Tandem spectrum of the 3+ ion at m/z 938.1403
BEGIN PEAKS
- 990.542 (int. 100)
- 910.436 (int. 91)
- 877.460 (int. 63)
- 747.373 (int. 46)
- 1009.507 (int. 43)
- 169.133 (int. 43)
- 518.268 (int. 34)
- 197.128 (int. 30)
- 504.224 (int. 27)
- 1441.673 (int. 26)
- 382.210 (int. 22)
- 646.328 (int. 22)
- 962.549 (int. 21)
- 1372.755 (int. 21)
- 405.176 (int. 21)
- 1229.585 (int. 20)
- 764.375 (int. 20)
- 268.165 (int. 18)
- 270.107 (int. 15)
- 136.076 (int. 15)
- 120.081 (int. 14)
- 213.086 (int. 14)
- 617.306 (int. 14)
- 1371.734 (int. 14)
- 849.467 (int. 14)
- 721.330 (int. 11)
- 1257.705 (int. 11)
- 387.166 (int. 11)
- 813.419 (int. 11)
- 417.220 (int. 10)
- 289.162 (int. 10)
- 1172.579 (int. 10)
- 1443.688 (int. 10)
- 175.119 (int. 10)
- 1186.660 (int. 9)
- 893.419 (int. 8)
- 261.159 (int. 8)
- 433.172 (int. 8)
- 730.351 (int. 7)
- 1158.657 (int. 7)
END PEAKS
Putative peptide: EKMDIFLLPVANPDGYVYTQTQNR, very strong, 99%
Modified residues: none
Elemental formula: C126H194N32O39S
Precursor error: +3.2 ppm
Bonds covered: 17 of 23
Protein match: Carboxypeptidase A4 (CPA4, Q9UI42)
Protein positions: 213-236
Protein's organism: Homo sapiens
Precursor neutral mass: 2811.399 Da
Order not shown by the fragments: E1-I5, P9-V10, P13-D14
Identified fragments: 990.542 is b8, 910.436 is y7, 877.460 is b7, 747.373 is y6, 1009.507 is y8, 169.133 is int. PV-CO, 518.268 is y4, 197.128 is int. PV, 1441.673 is y12, 382.210 is int. PVAN, 646.328 is y5, 1229.585 is y10, 764.375 is b6, 268.165 is int. PVA, 270.107 is int. PDG, 136.076 is imm Y, 120.081 is imm F, 213.086 is int. PD, 617.306 is b5, 1371.734 is b12, 721.330 is y12 2+, 1257.705 is b11, 417.220 is y3, 289.162 is y2, 1172.579 is y9, 175.119 is y1, 1186.660 is b10, 893.419 is y7-NH3, 261.159 is int. IF, 433.172 is int. PDGY, 730.351 is y6-NH3, 1158.657 is a10

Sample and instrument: Biological source: Homo sapiens. Peptides were fragmented with HCD.